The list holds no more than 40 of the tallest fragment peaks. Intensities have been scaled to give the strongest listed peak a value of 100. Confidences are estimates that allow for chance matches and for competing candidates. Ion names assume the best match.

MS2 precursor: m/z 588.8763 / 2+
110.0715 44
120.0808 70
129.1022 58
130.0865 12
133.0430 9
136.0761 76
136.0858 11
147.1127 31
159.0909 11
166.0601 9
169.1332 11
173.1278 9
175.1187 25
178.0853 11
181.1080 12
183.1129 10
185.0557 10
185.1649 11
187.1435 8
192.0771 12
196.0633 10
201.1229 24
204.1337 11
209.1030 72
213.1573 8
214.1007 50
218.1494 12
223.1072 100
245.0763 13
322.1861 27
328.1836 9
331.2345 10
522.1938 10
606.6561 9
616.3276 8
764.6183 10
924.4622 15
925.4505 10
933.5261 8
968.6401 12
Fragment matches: y1 147.1127 | y2 218.1494 | y3 331.2345 | y9 968.6401 | b2 209.1030 | b3 322.1861 | y1-H2O 129.1022 | y1-NH3 130.0865 | y2-NH3 201.1229 | a2 181.1080 | Imm-H 110.0715
Hits: {"AHLLLVQALAK": 0.99}
Modified residues: none; Chemical formula: C55H97N15O13; Theoretical neutral mass: 1175.7390 Da; Mass error: -0.8 ppm; Intensity explained: 36%; Cleavages seen: 5 of 10; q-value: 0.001; From protein: Separin (Espl1, P60330); Protein positions: 1261-1271; Species: Mus musculus; Observed mass: 1175.738 Da; Order not fixed by the main ion series: A1-H2, L4-A8

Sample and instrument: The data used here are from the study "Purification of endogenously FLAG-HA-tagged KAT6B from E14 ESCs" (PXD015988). Species of origin: Mus musculus. The sample: strain: E14 embryonic stem cells; material: nuclear extract; genotype: endogenous N-terminal FLAG-HA-tagged Kat6b; treatment: FLAG affinity purification, bait KAT6B; extract: anti-FLAG pull-down eluate, in-gel trypsin digest. Digested with trypsin. Instrument: Orbitrap Fusion Lumos (fragmentation by HCD).